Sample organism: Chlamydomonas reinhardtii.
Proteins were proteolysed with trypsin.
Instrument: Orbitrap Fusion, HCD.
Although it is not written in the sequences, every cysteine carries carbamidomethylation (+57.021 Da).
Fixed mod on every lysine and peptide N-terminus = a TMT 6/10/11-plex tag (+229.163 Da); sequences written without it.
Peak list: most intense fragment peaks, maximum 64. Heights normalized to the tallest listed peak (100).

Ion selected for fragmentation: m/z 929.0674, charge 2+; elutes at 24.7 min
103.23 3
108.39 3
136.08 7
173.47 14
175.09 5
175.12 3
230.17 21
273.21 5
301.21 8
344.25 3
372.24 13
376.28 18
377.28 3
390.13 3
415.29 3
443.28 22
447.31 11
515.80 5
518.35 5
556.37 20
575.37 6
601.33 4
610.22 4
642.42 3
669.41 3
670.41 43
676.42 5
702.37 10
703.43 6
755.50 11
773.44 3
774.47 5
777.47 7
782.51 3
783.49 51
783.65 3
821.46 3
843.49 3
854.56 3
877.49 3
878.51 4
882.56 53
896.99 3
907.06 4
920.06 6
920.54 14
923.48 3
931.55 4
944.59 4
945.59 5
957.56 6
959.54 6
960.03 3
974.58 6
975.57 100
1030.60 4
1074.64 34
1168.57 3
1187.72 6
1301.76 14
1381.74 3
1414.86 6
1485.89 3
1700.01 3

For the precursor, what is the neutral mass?
1856.120 Da, the result of (m/z minus 1.00728) times 2.

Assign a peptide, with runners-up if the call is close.
AAALNIVPTTTGAAK (very high, 99%)

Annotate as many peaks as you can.
376.28	y(1)
447.31	y(2)
518.35	y(3)
575.37	y(4)
676.42	y(5)
777.47	y(6)
878.51	y(7)
975.57	y(8)
1074.64	y(9)
1187.72	y(10)
1301.76	y(11)
1485.89	y(13)
301.21	b(1)
372.24	b(2)
443.28	b(3)
556.37	b(4)
670.41	b(5)
783.49	b(6)
882.56	b(7)
957.56	y(8)-H2O
273.21	a(1)
344.25	a(2)
415.29	a(3)
642.42	a(5)
755.50	a(6)
920.06	p-H2O 2+
230.17	cleaved tag

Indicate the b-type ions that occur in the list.
b1, b2, b3, b4, b5, b6 and b7.

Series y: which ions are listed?
y1, y2, y3, y4, y5, y6, y7, y8, y9, y10, y11 and y13.